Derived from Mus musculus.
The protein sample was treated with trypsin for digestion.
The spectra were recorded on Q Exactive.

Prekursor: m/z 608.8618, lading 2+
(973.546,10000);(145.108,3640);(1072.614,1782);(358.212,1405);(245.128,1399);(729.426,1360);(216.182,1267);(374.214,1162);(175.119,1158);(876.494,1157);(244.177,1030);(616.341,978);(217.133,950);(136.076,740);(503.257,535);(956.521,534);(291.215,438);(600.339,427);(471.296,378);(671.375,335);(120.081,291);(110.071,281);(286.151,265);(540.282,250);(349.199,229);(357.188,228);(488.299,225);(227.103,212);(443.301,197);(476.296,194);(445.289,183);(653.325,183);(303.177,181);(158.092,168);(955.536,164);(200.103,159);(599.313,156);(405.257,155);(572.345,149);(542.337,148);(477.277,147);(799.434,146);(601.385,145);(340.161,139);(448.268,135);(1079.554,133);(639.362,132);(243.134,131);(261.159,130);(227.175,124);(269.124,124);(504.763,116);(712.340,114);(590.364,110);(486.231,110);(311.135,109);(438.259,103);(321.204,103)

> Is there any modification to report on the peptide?
Yes, it has an iTRAQ 4-plex tag on the N-terminus.

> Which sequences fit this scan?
{"(itraq4)-VPFLLEAQR": 0.99}

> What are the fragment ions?
ion	m/z
y8	973.546
cleaved tag	145.108
PFL internal	358.212
PF internal	245.128
y6	729.426
a1	216.182
y3	374.214
y1	175.119
y7	876.494
b1	244.177
y5	616.341
PF-CO internal	217.133
y4	503.257
y8-NH3	956.521
PFLLE internal	600.339
PFLL internal	471.296
PFLLEA internal	671.375
imm(F)	120.081
y2-NH3	286.151
y3-NH3	357.188
b3	488.299
y2	303.177
y1-NH3	158.092
y8-H2O	955.536
AQ internal	200.103
y5-NH3	599.313
b4	601.385
LE internal	243.134
FL internal	261.159
LL internal	227.175
y4-NH3	486.231

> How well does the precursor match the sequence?
The theoretical value, m/z 608.8621, yields a relative error of -0.6 ppm.

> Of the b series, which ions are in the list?
b1, b3 and b4.